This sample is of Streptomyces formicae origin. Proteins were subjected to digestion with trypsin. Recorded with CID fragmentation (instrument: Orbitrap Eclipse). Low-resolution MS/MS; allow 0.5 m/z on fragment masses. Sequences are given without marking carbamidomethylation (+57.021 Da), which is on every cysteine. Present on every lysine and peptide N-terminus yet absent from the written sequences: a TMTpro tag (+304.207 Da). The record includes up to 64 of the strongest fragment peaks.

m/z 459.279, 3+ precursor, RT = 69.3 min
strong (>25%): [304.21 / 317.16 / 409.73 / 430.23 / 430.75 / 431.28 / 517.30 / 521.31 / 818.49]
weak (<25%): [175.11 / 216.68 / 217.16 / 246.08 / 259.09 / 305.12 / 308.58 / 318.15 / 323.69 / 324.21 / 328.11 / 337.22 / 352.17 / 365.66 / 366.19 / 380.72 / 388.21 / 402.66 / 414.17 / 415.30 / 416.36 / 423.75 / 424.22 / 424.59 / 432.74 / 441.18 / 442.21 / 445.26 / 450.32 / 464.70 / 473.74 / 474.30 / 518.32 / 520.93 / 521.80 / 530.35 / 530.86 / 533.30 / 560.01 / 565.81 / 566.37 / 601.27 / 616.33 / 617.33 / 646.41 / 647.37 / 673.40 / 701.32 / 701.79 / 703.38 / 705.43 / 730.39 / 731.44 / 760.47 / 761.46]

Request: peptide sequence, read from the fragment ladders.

The neutral mass of the precursor (m/z 459.279, 3+) is 1374.815 Da.

The y series goes from the C-terminus, and its starting value is water plus a proton (19.018):
y1 175.11: +156.09 = R
y2 246.08: +70.97 = A
y3 317.16: +71.08 = A
y4 430.23: +113.07 = L/I
y5 517.30: +87.07 = S
y6 616.33: +99.03 = V
y7 673.40: +57.07 = G
y8 730.39: +56.99 = G
Remaining mass between the last y ion and MH+: 645.43 = residues left unassigned

b series, read from the N-terminus, starting from a proton (1.007):
b2 533.30: +532.29 = a mass that would fit D + L/I, or E + V, or M + P, or N + N, after taking off the terminal +304.21
b3 646.41: +113.11 = L/I
b4 703.38: +56.97 = G
b5 760.47: +57.09 = G

That gives (532.29 Da)LGGVSLAAR; these steps do not settle the rest. Each L may be isoleucine.

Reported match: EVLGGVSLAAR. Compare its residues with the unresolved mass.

532.29 Da is [TMTpro]-EV, whose residues add up to 532.318.
The peptide's calculated mass is 1374.816 Da.

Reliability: confident
Matched peaks:
175.11	y1
246.08	y2
259.09	y5++
317.16	y3
337.22	y7++
365.66	y8++
380.72	b5++
430.23	y4
430.75	b6++
473.74	b7++
517.30	y5
518.32	y5 isotope
521.31	b8-H2O++
530.35	b8++
533.30	b2
565.81	b9++
616.33	y6
646.41	b3
647.37	b3 isotope
673.40	y7
703.38	b4
730.39	y8
731.44	y8 isotope
760.47	b5
761.46	b5 isotope